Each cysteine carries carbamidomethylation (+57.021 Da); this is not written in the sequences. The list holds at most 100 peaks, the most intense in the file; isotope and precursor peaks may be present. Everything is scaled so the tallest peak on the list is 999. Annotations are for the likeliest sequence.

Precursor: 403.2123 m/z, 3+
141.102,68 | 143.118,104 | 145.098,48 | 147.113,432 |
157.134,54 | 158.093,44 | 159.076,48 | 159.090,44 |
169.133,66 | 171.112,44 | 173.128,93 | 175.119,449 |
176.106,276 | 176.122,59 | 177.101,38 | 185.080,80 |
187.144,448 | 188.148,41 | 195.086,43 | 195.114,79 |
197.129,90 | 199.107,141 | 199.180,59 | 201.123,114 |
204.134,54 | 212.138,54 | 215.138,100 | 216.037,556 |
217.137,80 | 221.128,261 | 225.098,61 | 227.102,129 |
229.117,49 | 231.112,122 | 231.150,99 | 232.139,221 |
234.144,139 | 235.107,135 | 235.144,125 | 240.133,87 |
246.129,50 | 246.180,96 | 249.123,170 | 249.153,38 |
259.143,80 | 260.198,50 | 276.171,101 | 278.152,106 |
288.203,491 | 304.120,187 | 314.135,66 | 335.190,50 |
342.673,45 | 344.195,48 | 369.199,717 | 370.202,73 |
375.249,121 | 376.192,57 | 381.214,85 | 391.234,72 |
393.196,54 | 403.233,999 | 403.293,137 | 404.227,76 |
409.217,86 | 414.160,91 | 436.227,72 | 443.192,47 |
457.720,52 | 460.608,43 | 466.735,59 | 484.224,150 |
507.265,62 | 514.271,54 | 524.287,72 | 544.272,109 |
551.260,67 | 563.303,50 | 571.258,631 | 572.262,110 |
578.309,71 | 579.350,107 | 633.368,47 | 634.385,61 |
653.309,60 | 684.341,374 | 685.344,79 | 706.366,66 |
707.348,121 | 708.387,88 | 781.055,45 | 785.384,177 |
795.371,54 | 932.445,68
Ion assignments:
y3: 369.199
y5: 571.258
y1: 175.119
y6: 684.341
y2: 232.139
y7: 785.384
y4: 484.224
y5 M+1: 572.262
b2: 276.171
b2-17: 259.143
y6 M+1: 685.344
y3 M+1: 370.202
b4: 524.287
y8: 932.445
b4-17: 507.265
y1 M+1: 176.122
y8^2: 466.735
y7^2: 393.196
y8-18^2: 457.720
y6^2: 342.673
y1-17: 158.093
Peptide: FKFTISDHGR
Est. probability: 0.99
Other possibilities: nothing close
Modifications: none | Chemical formula: C55H82N16O15 | Calculated mass: 1206.6146 Da | Explained intensity: 30% | Cleavages seen: 8 of 9 | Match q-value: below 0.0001 | Organism: Bos taurus | Observed mass: 1206.615 Da | Stretches of unproven order: F1-K2

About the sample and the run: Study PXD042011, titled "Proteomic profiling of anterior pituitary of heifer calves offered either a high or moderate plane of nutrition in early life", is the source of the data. Sample species: Bos taurus. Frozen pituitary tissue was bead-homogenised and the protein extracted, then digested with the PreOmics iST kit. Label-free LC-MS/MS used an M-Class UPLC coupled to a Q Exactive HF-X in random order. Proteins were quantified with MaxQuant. Conditions of this sample: material: anterior pituitary; time: 21 weeks of age. Peptides were produced with trypsin as the protease. Fragmentation used: HCD.